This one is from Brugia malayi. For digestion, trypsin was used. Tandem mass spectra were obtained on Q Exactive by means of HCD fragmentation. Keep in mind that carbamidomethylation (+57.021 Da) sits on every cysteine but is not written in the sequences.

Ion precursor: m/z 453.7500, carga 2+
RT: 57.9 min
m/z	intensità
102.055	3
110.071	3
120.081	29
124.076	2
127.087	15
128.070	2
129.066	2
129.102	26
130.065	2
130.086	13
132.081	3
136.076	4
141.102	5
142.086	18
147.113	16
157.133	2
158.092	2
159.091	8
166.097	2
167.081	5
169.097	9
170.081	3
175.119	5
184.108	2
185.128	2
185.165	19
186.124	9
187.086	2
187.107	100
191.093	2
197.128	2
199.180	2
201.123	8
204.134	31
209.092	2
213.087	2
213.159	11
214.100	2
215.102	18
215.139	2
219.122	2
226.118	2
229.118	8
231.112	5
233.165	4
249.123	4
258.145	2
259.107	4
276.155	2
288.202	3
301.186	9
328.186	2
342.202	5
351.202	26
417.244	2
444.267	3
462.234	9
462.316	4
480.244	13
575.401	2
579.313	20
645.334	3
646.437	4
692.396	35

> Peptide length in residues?
Peptide length = 8 residues.

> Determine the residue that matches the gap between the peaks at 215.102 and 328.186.
The interval measures 113.084 and matches leucine or isoleucine (L/I), residue mass 113.084.

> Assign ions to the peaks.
[(147.113, "y1"), (204.134, "y2"), (351.202, "y3"), (480.244, "y4"), (579.313, "y5"), (692.396, "y6"), (215.102, "b2"), (328.186, "b3"), (129.102, "y1-H2O"), (130.086, "y1-NH3"), (186.124, "y2-H2O"), (462.234, "y4-H2O"), (187.107, "a2"), (185.165, "int(VI-CO)"), (201.123, "int(VE-CO)"), (213.159, "int(VI)"), (229.118, "int(VE)"), (342.202, "int(IVE)"), (102.055, "imm(E)"), (120.081, "imm(F)")]

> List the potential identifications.
DVIVEFGK
Confidence: 99%

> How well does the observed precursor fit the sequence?
By calculation the m/z is 453.7502, which means an error of -0.4 ppm.

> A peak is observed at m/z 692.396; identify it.
mz=692.396; ion=y6; description=the last 6 residues (IVEFGK), charge 1+

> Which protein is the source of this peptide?
Nuclear migration protein nudC (Bm4279, A0A1I9G7M2), residues 214 to 221 (other genes whose proteins hold it: 1).